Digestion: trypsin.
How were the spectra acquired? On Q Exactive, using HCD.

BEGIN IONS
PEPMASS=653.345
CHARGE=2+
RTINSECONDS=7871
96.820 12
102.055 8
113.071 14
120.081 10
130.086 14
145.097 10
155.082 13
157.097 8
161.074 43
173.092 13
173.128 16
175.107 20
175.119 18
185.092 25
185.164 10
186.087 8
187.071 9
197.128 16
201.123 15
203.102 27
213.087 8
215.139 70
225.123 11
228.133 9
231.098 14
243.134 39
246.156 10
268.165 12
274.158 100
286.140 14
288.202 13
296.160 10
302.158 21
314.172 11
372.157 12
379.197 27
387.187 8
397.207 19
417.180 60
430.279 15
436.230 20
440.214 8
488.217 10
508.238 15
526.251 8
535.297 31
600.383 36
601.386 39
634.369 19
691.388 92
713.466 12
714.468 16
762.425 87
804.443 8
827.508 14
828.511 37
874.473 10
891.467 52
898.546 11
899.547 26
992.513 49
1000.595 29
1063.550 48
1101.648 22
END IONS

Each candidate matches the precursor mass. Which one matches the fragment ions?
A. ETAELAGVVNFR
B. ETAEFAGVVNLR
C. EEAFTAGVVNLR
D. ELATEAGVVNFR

D - ELATEAGVVNFR. b and y ions with a match: 7 for A, 4 for B, 3 for C and 11 for D.

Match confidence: confident
Peak assignments: 102.055 a(1)+; 120.081 Imm-F; 145.097 internal-AT-CO; 155.082 internal-AT-H2O; 157.097 internal-GV; 173.092 internal-AT; 175.119 y(1)+; 213.087 internal-TE-H2O; 215.139 a(2)+; 225.123 b(2)-H2O+; 228.133 internal-AGV; 231.098 internal-TE; 243.134 b(2)+; 296.160 b(3)-H2O+; 314.172 b(3)+; 397.207 b(4)-H2O+; 436.230 y(3)+; 526.251 b(5)-H2O+; 535.297 y(4)+; 634.369 y(5)+; 691.388 y(6)+; 762.425 y(7)+; 891.467 y(8)+; 992.513 y(9)+; 1063.550 y(10)+
Looks chimeric with: TTTTANLGIALAR [z=2] - 203.102 b(2)+; 246.156 y(2)+; 430.279 y(4)+; 600.383 y(6)+; 713.466 y(7)+; 827.508 y(8)+; 898.546 y(9)+